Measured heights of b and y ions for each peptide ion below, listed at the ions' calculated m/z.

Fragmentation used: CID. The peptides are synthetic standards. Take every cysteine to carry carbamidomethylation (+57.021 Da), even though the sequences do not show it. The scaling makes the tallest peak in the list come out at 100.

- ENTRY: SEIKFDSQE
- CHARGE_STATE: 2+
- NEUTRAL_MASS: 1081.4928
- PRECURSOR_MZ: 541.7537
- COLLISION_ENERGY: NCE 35
217.0819 / 68 b2; 276.1190 / 11 y2; 330.1660 / 32 b3; 363.1510 / 22 y3;
404.1978 / 6 b7++; 433.7163 / 8 y7++; 458.2609 / 16 b4; 468.2271 / 43 b8++;
478.1780 / 13 y4; 498.2376 / 6 y8++; 605.3293 / 13 b5; 625.2464 / 33 y5;
720.3563 / 43 b6; 753.3414 / 60 y6; 807.3883 / 25 b7; 866.4254 / 100 y7;
935.4469 / 97 b8
END

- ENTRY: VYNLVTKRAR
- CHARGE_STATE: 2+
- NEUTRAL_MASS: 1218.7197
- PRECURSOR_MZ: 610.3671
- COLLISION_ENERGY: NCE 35
175.1190 / 9 y1; 246.1561 / 16 y2; 263.1390 / 16 b2; 316.2036 / 4 y5++;
365.7378 / 13 y6++; 377.1819 / 69 b3; 402.2572 / 16 y3; 422.2798 / 24 y7++;
479.3012 / 47 y8++; 487.7927 / 11 b8++; 490.2660 / 40 b4; 523.3113 / 13 b9++;
530.3521 / 25 y4; 560.8329 / 62 y9++; 589.3344 / 100 b5; 631.3998 / 56 y5;
690.3821 / 5 b6; 730.4683 / 42 y6; 818.4771 / 16 b7; 843.5523 / 16 y7;
957.5952 / 16 y8; 974.5782 / 27 b8; 1045.6152 / 47 b9
END

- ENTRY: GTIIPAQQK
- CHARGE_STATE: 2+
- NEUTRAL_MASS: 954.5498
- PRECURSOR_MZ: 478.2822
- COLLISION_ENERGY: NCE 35
272.1605 / 12 b3; 286.1635 / 2 y5++; 342.7056 / 2 y6++; 385.2445 / 50 b4;
399.2476 / 11 y7++; 553.3344 / 1 b6; 571.3198 / 100 y5; 684.4039 / 18 y6;
797.4880 / 2 y7; 809.4516 / 2 b8
END

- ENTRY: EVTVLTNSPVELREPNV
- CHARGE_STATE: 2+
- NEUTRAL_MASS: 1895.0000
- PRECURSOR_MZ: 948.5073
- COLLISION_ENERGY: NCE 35
329.1819 / 5 y3; 330.1660 / 2 b3; 429.2344 / 3 b4; 458.2245 / 3 y4;
526.7904 / 4 y9++; 542.3184 / 5 b5; 570.3064 / 2 y10++; 614.3256 / 100 y5;
627.3279 / 3 y11++; 643.3661 / 6 b6; 727.4097 / 51 y6; 734.3937 / 13 y13++;
757.4091 / 16 b7; 783.9279 / 17 y14++; 834.4518 / 25 y15++; 844.4411 / 31 b8;
856.4523 / 37 y7; 889.9678 / 27 b16++; 1040.5623 / 10 b10; 1052.5735 / 69 y9;
1139.6055 / 39 y10; 1169.6049 / 19 b11; 1253.6484 / 13 y11; 1282.6890 / 27 b12;
1354.6962 / 26 y12; 1438.7900 / 20 b13; 1467.7802 / 15 y13; 1566.8486 / 4 y14;
1567.8326 / 35 b14
END

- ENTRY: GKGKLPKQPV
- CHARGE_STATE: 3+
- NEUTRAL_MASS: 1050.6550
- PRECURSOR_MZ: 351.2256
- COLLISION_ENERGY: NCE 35
186.1237 / 27 b2; 215.1390 / 33 y2; 243.1452 / 33 b3; 284.6763 / 67 y5++;
341.2183 / 33 y6++; 343.1976 / 13 y3; 371.2401 / 13 b4; 419.2689 / 53 b8++;
433.7766 / 100 y8++; 467.7953 / 53 b9++; 471.2926 / 7 y4; 484.3242 / 13 b5;
497.8240 / 20 y9++; 568.3453 / 47 y5
END

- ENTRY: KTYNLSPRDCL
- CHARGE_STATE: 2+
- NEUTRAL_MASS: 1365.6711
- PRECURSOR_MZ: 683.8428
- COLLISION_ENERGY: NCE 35
230.1499 / 4 b2; 292.1326 / 3 y2; 393.2133 / 2 b3; 407.1595 / 1 y3;
480.7667 / 2 b8++; 507.2562 / 4 b4; 538.2802 / 20 b9++; 563.2606 / 5 y4;
569.2715 / 4 y9++; 618.2955 / 20 b10++; 620.3402 / 21 b5; 660.3134 / 66 y5;
707.3723 / 13 b6; 747.3454 / 100 y6; 804.4250 / 2 b7; 860.4294 / 33 y7;
960.5261 / 2 b8; 974.4724 / 30 y8; 1075.5531 / 11 b9; 1137.5358 / 49 y9;
1238.5834 / 50 y10
END

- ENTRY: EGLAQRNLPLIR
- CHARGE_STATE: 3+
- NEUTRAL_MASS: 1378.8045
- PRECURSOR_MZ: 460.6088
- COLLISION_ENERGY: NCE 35
288.2030 / 3 y2; 306.2156 / 3 y5++; 401.2871 / 4 y3; 441.7432 / 17 b8++;
498.3398 / 100 y4; 499.2511 / 29 b5; 505.3169 / 14 y8++; 540.8354 / 5 y9++;
597.3775 / 4 y10++; 611.4239 / 3 y5
END

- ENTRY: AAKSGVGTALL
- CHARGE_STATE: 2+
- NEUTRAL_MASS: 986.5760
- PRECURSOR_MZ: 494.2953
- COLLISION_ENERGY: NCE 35
143.0815 / 1 b2; 245.1860 / 18 y2; 257.6528 / 2 b6++; 271.1765 / 10 b3;
316.2231 / 6 y3; 358.2085 / 7 b4; 372.2060 / 23 b9++; 415.2299 / 91 b5;
417.2708 / 5 y4; 423.2582 / 12 y9++; 428.7480 / 100 b10++; 458.7767 / 8 y10++;
474.2922 / 34 y5; 514.2984 / 26 b6; 571.3198 / 7 b7; 573.3607 / 6 y6;
630.3821 / 8 y7; 672.3675 / 18 b8; 717.4141 / 37 y8; 743.4046 / 62 b9;
845.5091 / 25 y9; 856.4887 / 43 b10
END

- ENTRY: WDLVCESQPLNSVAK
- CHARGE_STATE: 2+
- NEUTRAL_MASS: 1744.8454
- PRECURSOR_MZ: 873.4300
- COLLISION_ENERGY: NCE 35
302.1135 / 8 b2; 317.2183 / 1 y3; 404.2504 / 6 y4; 415.1976 / 13 b3;
514.2660 / 9 b4; 518.2933 / 5 y5; 616.8006 / 5 y11++; 631.3774 / 2 y6;
666.3348 / 2 y12++; 674.2966 / 4 b5; 722.8768 / 8 y13++; 728.4301 / 100 y7;
780.3903 / 1 y14++; 803.3392 / 8 b6; 856.4887 / 16 y8; 890.3713 / 3 b7;
943.5208 / 31 y9; 1018.4299 / 35 b8; 1072.5634 / 20 y10; 1228.5667 / 5 b10;
1232.5940 / 72 y11; 1331.6624 / 15 y12; 1342.6096 / 5 b11; 1429.6416 / 2 b12;
1444.7465 / 3 y13; 1528.7101 / 6 b13; 1599.7472 / 3 b14
END

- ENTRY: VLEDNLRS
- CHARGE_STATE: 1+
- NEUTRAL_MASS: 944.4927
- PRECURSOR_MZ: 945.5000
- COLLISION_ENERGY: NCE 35
375.2350 / 4 y3; 457.2293 / 1 b4; 489.2780 / 100 y4; 571.2722 / 6 b5;
604.3049 / 48 y5; 684.3563 / 8 b6; 733.3475 / 6 y6; 840.4574 / 86 b7;
846.4316 / 2 y7
END

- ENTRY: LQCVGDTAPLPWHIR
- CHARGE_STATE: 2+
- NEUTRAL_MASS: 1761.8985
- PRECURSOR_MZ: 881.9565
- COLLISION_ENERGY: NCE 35
288.2030 / 3 y2; 402.1806 / 9 b3; 425.2619 / 15 y3; 495.2876 / 2 y8++;
501.2490 / 5 b4; 545.8115 / 10 y9++; 558.2704 / 4 b5; 603.3250 / 2 y10++;
611.3412 / 3 y4; 631.8356 / 3 y11++; 673.2974 / 19 b6; 681.3699 / 3 y12++;
708.3940 / 88 y5; 738.3586 / 3 b13++; 761.3852 / 32 y13++; 774.3451 / 6 b7;
794.9007 / 2 b14++; 821.4781 / 4 y6; 825.4145 / 4 y14++; 845.3822 / 22 b8;
918.5308 / 100 y7; 942.4349 / 1 b9; 989.5679 / 31 y8; 1055.5190 / 16 b10;
1090.6156 / 48 y9; 1205.6426 / 9 y10; 1262.6641 / 35 y11; 1338.6511 / 7 b12;
1361.7324 / 12 y12; 1475.7100 / 6 b13; 1521.7631 / 9 y13; 1588.7941 / 11 b14
END

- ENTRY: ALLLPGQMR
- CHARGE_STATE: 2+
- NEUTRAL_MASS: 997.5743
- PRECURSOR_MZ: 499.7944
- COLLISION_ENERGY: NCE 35
175.1190 / 2 y1; 185.1284 / 7 b2; 294.6497 / 6 y5++; 298.2125 / 27 b3;
306.1594 / 1 y2; 351.1918 / 4 y6++; 407.7338 / 15 y7++; 411.2966 / 54 b4;
434.2180 / 1 y3; 464.2758 / 2 y8++; 491.2395 / 12 y4; 588.2922 / 100 y5;
693.4294 / 1 b7; 701.3763 / 19 y6; 814.4604 / 13 y7; 824.4698 / 1 b8
END

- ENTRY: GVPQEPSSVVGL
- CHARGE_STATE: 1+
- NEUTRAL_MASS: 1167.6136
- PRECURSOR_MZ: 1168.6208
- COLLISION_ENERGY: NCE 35
511.2511 / 1 b5; 608.3038 / 2 b6; 658.3770 / 19 y7; 782.3679 / 2 b8;
787.4196 / 4 y8; 881.4363 / 18 b9; 980.5048 / 18 b10; 1012.5309 / 100 y10;
1037.5262 / 5 b11
END

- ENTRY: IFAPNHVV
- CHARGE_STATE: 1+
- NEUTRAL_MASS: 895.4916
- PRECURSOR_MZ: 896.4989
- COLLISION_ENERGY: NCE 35
332.1969 / 3 b3; 354.2136 / 3 y3; 565.3093 / 28 y5; 636.3464 / 20 y6;
680.3515 / 23 b6; 779.4199 / 100 b7; 783.4148 / 2 y7
END